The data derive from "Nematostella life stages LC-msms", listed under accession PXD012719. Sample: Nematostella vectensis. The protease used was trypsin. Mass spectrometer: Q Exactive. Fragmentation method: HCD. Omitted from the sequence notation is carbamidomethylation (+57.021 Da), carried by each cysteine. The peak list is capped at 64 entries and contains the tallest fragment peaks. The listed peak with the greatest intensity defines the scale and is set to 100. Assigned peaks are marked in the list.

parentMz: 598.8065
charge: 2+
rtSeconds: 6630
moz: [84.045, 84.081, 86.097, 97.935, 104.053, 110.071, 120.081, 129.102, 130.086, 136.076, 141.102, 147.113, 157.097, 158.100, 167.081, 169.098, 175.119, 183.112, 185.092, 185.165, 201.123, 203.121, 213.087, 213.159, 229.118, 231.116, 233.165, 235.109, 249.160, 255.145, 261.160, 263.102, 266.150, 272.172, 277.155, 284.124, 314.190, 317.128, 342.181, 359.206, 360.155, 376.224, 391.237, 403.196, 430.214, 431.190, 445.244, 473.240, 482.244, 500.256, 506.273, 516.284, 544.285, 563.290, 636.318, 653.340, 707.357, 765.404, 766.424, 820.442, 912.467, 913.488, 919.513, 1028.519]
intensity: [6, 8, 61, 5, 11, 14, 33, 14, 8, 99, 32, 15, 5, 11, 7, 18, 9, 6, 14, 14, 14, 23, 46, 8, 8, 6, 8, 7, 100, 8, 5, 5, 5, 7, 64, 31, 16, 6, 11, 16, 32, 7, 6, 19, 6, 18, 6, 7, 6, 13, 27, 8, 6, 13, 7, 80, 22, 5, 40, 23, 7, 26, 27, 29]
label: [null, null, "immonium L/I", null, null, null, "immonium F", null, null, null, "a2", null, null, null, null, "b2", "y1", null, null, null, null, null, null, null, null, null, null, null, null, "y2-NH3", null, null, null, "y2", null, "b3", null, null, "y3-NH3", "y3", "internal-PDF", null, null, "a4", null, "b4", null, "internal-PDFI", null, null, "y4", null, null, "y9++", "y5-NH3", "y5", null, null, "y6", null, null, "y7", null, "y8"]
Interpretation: APDFIFFSPR 99%
Monoisotopic mass: 1195.6026 Da | Error: -3.5 ppm | Bonds covered: 9 of 9 | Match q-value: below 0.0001 | Source protein: FERM domain-containing protein (NEMVEDRAFT_v1g247943, A7SXF9) | Location: 266-275 | Species: Nematostella vectensis
Looks chimeric with: YLVLANMLMK, 2+, precursor 598.33. Ions: 147.113: y1, 277.155: b2, 376.224: b3, 391.237: y3, 707.357: y6, 820.442: y7, 919.513: y8